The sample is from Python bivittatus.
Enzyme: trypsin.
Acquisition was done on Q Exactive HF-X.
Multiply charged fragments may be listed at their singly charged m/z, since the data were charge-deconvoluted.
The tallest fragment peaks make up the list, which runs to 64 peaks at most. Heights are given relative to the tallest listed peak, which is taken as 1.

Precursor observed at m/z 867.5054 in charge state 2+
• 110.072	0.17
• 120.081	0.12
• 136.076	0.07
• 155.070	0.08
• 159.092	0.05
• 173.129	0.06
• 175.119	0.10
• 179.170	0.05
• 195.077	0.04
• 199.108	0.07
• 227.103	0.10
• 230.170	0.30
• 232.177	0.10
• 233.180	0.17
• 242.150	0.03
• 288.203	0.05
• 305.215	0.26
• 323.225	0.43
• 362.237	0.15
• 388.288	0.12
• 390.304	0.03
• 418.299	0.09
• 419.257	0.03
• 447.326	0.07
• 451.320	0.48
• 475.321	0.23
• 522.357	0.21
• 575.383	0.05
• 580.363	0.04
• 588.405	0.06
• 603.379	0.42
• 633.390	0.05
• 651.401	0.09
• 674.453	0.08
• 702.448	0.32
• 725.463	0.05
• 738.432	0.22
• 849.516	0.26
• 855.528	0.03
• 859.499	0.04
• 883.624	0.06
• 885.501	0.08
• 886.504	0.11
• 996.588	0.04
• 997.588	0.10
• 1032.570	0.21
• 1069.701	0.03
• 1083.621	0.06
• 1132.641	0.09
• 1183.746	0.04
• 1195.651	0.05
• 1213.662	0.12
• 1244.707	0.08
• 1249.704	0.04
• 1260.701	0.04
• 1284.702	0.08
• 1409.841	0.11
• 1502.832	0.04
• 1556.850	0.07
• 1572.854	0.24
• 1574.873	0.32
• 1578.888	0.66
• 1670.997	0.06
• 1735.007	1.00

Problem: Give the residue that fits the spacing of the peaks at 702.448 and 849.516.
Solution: The gap is 147.068, which matches phenylalanine (F), residue mass 147.068.

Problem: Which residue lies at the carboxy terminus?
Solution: Lysine [K].

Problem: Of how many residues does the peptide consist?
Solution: 10 residues long.

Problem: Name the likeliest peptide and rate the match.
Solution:
1. [+304.2071]-GLQVFFSEAK[+304.2071], probability 0.99

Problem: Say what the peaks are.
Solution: y1 at 451.320, y2 at 522.357, y3 at 651.401, y4 at 738.432, y5 at 885.501, y6 at 1032.570, b1 at 362.237, b2 at 475.321, b3 at 603.379, b4 at 702.448, b5 at 849.516, b6 at 996.588, b7 at 1083.621, y3-H2O at 633.390, a2 at 447.326, a3 at 575.383, a4 at 674.453, immonium F at 120.081, cleaved tag at 305.215

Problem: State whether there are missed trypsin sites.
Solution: There are none.

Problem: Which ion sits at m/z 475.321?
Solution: Ion: b2. m/z: 475.321. Corresponds to the first 2 residues (GL), charge 1+.